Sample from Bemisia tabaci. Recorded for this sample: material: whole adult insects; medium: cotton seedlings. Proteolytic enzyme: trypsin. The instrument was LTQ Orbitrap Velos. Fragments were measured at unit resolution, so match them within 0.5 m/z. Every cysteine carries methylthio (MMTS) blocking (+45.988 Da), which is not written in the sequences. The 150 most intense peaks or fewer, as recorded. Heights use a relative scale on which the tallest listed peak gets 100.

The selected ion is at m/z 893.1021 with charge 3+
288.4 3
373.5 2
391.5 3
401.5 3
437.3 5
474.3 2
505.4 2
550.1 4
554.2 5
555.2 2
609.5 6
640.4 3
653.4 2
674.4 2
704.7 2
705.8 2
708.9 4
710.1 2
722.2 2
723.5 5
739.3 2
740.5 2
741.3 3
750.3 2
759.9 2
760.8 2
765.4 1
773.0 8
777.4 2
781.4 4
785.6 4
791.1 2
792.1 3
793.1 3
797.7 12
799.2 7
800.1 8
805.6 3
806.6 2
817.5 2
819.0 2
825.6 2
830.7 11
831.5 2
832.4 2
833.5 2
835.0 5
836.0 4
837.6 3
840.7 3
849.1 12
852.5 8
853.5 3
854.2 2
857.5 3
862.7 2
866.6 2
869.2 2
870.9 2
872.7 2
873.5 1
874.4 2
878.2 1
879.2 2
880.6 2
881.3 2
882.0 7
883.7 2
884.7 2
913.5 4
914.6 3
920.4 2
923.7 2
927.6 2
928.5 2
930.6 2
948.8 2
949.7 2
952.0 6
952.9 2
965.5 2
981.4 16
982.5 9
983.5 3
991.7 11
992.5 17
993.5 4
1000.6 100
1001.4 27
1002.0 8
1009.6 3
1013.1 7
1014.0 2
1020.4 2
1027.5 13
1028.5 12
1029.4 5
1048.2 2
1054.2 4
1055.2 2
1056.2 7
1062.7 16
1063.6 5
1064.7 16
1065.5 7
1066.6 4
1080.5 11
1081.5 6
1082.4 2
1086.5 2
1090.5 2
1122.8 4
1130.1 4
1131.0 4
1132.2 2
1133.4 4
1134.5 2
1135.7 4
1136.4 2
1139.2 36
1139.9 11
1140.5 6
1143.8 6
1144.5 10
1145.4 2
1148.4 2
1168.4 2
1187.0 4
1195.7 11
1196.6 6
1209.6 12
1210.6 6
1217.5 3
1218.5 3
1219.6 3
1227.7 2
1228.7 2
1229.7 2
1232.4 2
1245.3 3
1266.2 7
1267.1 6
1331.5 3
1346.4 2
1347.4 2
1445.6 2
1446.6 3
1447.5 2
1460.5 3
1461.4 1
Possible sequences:
* GMVICKPGTAEVNNHVEAQVYMLK - 99%
Molecular formula: C115H189N31O34S4
Matched intensity: 45%
Bond coverage: 17 of 23
Taxon: Bemisia tabaci
Stretches of unproven order: G1-M2, T9-E11, Q19-V20, Y21-M22, L23-K24
Fragment matches: 550.1 = b5+, 554.2 = y4+, 555.2 = y4+ 13C, 723.5 = y12++, 773.0 = y13++, 781.4 = y6+, 797.7 = y21+++, 830.7 = y22+++, 832.4 = b8+, 849.1 = b16++, 852.5 = y7+, 853.5 = y7+ 13C, 952.0 = y17++, 981.4 = y8+, 982.5 = y8+ 13C, 991.7 = y18-H2O++ or y18-NH3++, 1000.6 = y18++, 1062.7 = b20++, 1064.7 = y19++, 1080.5 = y9+, 1081.5 = y9+ 13C, 1133.4 = b11+, 1134.5 = b11+ 13C, 1139.2 = y20++, 1195.7 = y21++, 1209.6 = b22++, 1217.5 = y10+, 1218.5 = y10+ 13C, 1232.4 = b12+, 1331.5 = y11+, 1445.6 = y12+, 1460.5 = b14+, 1461.4 = b14+ 13C